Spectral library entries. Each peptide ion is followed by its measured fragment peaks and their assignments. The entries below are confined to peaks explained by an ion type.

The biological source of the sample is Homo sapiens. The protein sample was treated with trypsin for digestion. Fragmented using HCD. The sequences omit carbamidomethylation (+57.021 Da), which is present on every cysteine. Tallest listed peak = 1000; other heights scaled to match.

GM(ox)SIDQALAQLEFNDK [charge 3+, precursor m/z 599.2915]
#1 (120.082 310) <imm(F)>
#2 (129.103 335) <y1-H2O>
#3 (147.113 166) <y1>
#4 (185.129 158) <internal AL>
#5 (200.104 425) <internal QA>
#6 (205.065 168) <b2>
#7 (244.092 406) <internal DQ>
#8 (262.140 393) <y2>
#9 (274.088 143) <b3-H2O>
#10 (376.184 369) <y3>
#11 (438.213 141) <y7-H2O++>
#12 (523.255 851) <y4>
#13 (634.280 412) <y5-H2O>
#14 (648.266 132) <b6>
#15 (652.294 1000) <y5>
#16 (701.290 437) <b7-H2O>
#17 (719.304 506) <b7>
#18 (765.380 977) <y6>
#19 (876.417 645) <y7-NH3>
#20 (893.431 162) <y7>
#21 (964.477 460) <y8>
Estimated confidence: confident

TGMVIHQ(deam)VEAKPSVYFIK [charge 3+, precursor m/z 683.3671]
#1 (120.081 87) <imm(F)>
#2 (129.102 669) <y1-H2O>
#3 (130.086 101) <y1-NH3>
#4 (136.075 117) <imm(Y)>
#5 (147.113 156) <y1>
#6 (159.077 117) <b2>
#7 (200.139 124) <internal AK>
#8 (251.150 96) <internal IH>
#9 (260.197 82) <y2>
#10 (267.108 88) <internal HQ(deam)>
#11 (290.116 348) <b3>
#12 (361.189 66) <a4>
#13 (389.185 190) <b4>
#14 (407.265 119) <y3>
#15 (427.243 243) <y7++>
#16 (447.224 64) <internal PSVY>
#17 (495.220 67) <internal HQ(deam)VE>
#18 (570.330 94) <y4>
#19 (594.294 120) <internal PSVYF>
#20 (639.330 70) <b6>
#21 (649.689 89) <y17+++>
#22 (705.386 105) <y12++>
#23 (707.378 119) <internal PSVYFI>
#24 (756.431 119) <y6>
#25 (773.918 444) <y13++>
#26 (830.460 340) <y14++>
#27 (853.481 1000) <y7>
#28 (867.438 146) <b8>
#29 (879.992 194) <y15++>
#30 (945.513 90) <y16++>
#31 (974.029 64) <y17++>
#32 (996.480 315) <b9>
#33 (1052.613 88) <y9>
#34 (1067.521 305) <b10>
#35 (1181.655 75) <y10>
#36 (1280.726 109) <y11>
#37 (1409.765 63) <y12>
Estimated confidence: confident

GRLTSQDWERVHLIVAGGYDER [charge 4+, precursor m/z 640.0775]
#1 (110.072 184) <imm(H)>
#2 (136.076 127) <imm(Y)>
#3 (159.092 54) <imm(W)>
#4 (175.119 213) <y1>
#5 (304.161 765) <y2>
#6 (419.188 59) <y3>
#7 (489.247 204) <b12+++>
#8 (526.940 80) <b13+++>
#9 (527.276 99) <b13+++ M+1>
#10 (615.304 151) <b10++>
#11 (664.838 289) <b11++>
#12 (696.294 597) <y6>
#13 (733.367 1000) <b12++>
#14 (758.379 304) <b7>
#15 (767.330 679) <y7>
#16 (789.911 433) <b13++>
#17 (846.449 138) <b14++>
#18 (866.399 505) <y8>
Estimated confidence: confident